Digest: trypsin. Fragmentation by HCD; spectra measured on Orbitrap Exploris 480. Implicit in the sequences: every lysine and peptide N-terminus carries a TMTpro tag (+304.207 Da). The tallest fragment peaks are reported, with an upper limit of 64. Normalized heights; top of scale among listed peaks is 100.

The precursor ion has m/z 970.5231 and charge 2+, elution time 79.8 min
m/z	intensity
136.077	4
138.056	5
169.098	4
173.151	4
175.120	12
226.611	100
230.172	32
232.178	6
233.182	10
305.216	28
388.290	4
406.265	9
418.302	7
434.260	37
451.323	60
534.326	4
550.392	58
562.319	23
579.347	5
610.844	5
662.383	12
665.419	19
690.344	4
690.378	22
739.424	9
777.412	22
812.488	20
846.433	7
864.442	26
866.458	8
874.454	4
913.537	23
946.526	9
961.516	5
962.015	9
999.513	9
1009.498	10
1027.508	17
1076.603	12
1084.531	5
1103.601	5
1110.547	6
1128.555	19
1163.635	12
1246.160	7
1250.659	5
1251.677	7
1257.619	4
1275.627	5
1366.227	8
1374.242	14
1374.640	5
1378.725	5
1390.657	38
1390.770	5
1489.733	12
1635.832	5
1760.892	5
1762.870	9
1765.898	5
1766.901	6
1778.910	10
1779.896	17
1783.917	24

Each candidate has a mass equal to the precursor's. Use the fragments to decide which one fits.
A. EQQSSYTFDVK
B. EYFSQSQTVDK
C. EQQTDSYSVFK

Answer: A
b and y ions matched to peaks: 19 for A, 5 for B and 7 for C.

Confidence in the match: near certain
Identified fragments: 451.323: y1; 550.392: y2; 665.419: y3; 812.488: y4; 913.537: y5; 1076.603: y6; 1163.635: y7; 1250.659: y8; 1378.725: y9; 434.260: b1; 562.319: b2; 690.378: b3; 777.412: b4; 864.442: b5; 1027.508: b6; 1128.555: b7; 1275.627: b8; 1390.657: b9; 1489.733: b10; 846.433: b5-H2O; 1009.498: b6-H2O; 1110.547: b7-H2O; 1257.619: b8-H2O; 406.265: a1; 534.326: a2; 662.383: a3; 999.513: a6; 961.516: precursor-H2O²⁺; 962.015: precursor-NH3²⁺; 136.077: Imm-Y; 305.216: whole tag